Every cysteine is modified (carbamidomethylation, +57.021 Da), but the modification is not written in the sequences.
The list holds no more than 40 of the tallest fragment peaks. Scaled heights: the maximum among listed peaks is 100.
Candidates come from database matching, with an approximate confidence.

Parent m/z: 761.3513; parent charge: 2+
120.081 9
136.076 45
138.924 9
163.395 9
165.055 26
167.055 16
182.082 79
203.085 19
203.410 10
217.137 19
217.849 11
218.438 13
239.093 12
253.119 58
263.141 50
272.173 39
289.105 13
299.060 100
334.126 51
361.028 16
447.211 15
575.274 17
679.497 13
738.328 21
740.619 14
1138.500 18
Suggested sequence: MAMLQYTTESLAY, probability 99%
Calculated monoisotopic mass: 1520.6891 Da
Mass error: -0.7 ppm
Intensity explained: 46%
Backbone bonds with an ion: 7 of 12
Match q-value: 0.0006
Precursor neutral mass: 1520.688 Da
Residues the ladder does not order: M1-A2, T7-L11
Matched peaks: immonium Y (136.076), y1 (182.082), b2 (203.085), y2 (253.119), b3 (334.126), b4 (447.211), b5 (575.274), b6 (738.328), b10-H2O (1138.500)

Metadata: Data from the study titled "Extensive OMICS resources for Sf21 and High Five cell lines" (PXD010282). The study covers Spodoptera frugiperda and Trichoplusia ni. Sample details: strain: High Five; material: cells; extract: tryptic peptides, high pH reversed-phase prefractionated; method: MaxQuant Andromeda peak list, HCD FTMS. Protease: trypsin. Note that fragments of known charge are reported as if singly charged.